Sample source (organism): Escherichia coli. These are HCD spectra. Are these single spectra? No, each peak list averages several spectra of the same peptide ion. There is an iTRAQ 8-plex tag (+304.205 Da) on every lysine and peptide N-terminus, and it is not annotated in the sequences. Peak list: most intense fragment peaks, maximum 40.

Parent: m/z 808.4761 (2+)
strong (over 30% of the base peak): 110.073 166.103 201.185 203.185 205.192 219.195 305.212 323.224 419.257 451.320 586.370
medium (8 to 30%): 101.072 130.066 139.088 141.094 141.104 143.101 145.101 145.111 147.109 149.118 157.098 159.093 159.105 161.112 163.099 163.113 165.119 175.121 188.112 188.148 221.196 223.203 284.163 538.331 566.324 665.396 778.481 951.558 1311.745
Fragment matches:
* 451.320 = y1
* 951.558 = y5
* 419.257 = b1
* 566.324 = b2
* 665.396 = b3
* 778.481 = b4
* 538.331 = a2
* 101.072 = imm. Q
* 305.212 = tag ion
Best hit: NFVLMQQK (prob. 99%)
Modifications: only the fixed ones
Elemental formula: C59[13C]14H122N18[15N]2O18S
Calculated mass: 1614.9377 Da
Intensity explained: 24%
Source protein: UPF0716 protein FxsA (fxsA, P37147)
Organism: Escherichia coli